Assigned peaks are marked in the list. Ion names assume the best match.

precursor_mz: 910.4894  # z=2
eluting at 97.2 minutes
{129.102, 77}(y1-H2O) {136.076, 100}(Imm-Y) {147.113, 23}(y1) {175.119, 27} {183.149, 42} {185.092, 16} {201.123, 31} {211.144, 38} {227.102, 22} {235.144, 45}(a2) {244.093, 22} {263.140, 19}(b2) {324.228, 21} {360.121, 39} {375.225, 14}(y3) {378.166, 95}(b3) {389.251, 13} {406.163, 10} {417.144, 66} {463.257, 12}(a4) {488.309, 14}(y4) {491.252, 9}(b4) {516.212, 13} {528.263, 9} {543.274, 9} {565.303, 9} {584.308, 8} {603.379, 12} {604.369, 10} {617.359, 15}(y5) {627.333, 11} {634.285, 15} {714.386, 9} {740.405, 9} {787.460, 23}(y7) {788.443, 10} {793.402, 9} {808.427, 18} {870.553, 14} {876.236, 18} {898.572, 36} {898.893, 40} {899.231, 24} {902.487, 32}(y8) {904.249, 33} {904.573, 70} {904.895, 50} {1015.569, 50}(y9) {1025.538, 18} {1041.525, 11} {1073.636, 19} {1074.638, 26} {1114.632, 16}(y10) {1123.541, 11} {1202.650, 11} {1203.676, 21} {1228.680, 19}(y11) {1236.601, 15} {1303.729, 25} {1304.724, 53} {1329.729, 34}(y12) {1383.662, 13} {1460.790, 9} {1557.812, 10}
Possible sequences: {"VYDITNVLDGIELVEK": 0.99}
PTMs: none; Formula: C82H134N18O28; Calculated mass: 1818.9615 Da; Explained intensity: 37%; Cleavages seen: 12 of 15; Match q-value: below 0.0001; Protein match: Transcription factor E2F6 (E2f6, O54917); Observed mass: 1818.964 Da

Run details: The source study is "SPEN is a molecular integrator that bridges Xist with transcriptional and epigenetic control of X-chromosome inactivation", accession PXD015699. The sample analysed here came from Mus musculus. Conditions of this sample: material: nuclear extract; extract: GFP-trap immunoprecipitate. Enzymatic digestion was performed using trypsin. The fragmentation method was HCD, and the measurements were made on Q Exactive HF-X.